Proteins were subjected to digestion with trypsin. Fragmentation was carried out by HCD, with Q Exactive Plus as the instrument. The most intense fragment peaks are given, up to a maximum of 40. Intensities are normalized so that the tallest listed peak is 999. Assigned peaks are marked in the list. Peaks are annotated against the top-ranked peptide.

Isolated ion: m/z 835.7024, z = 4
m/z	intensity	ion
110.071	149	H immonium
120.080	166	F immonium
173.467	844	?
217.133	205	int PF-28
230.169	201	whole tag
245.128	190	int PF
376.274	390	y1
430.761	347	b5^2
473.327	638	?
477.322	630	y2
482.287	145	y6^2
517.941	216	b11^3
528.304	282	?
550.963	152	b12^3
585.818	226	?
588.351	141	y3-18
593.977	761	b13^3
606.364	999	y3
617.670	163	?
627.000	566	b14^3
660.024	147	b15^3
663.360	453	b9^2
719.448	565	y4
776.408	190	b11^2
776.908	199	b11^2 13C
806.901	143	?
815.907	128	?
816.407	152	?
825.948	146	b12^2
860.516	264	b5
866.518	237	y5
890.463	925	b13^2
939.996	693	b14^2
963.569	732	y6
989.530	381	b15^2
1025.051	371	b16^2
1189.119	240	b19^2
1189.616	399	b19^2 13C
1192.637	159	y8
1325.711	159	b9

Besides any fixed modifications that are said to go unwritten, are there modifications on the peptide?
Yes, the peptide carries a TMT 6/10/11-plex tag on the N-terminus, deamidation on N5 and a TMT 6/10/11-plex tag on K25.

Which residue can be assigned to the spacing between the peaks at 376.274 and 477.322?
Measured gap 101.048 versus residue mass 101.048: a match to threonine (T).

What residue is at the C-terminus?
K, lysine.

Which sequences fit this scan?
[TMT6plex]-IVFRN[Deamidated]AQEHPEVEVVAVNDPFIETK[TMT6plex] - very likely

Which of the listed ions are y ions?
y1, y2, y3, y4, y5, y6 and y8.

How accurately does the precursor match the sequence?
The theoretical value, m/z 835.7052, yields a relative error of -3.3 ppm.

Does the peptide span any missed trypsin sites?
Yes, 1: after R4.

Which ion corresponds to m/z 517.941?
The ion observed at m/z 517.941 is b11^3. It represents the first 11 residues (IVFRNAQEHPE), charge 3+.